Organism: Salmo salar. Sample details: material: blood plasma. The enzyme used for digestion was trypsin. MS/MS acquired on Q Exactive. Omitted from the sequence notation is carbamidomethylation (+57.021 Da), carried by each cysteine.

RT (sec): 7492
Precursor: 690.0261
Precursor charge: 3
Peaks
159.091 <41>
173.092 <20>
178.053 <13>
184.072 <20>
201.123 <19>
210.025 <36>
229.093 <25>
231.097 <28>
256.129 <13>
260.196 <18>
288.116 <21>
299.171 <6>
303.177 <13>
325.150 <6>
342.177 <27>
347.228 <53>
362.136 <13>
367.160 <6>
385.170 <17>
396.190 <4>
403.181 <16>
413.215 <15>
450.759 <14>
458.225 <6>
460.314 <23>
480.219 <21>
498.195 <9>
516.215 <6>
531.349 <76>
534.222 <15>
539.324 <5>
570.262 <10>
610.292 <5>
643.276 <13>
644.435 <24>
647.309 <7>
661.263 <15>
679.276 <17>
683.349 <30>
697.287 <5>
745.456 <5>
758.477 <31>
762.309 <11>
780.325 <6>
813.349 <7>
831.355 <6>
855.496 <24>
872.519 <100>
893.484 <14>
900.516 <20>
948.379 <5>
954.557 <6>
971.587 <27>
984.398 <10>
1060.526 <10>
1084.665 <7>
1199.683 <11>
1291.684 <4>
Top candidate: ATTEMYTADLVNNIALSLK, very strong
Precursor error: +0.3 ppm
Share of listed intensity explained: 63%
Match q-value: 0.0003
Source protein: Apolipoprotein B-100 (apoba, A0A1S3SQ44)
Species: Salmo salar
Ions assigned: y8 (872.519); y5 (531.349); y3 (347.228); y7 (758.477); internal TE (231.097); y9 (971.587); internal NNI (342.177); internal NN (229.093); y6 (644.435); y8-NH3 (855.496); y4 (460.314); b2 (173.092); internal LS (201.123); y2 (260.196); b4-H2O (385.170); b6-H2O (679.276); b4 (403.181); internal NNIA (413.215); b5 (534.222); b3-H2O (256.129); internal TEM (362.136); b9 (984.398); y10 (1084.665); y9-NH3 (954.557); b7-H2O (780.325); internal NIA (299.171); b5-H2O (516.215); b6 (697.287)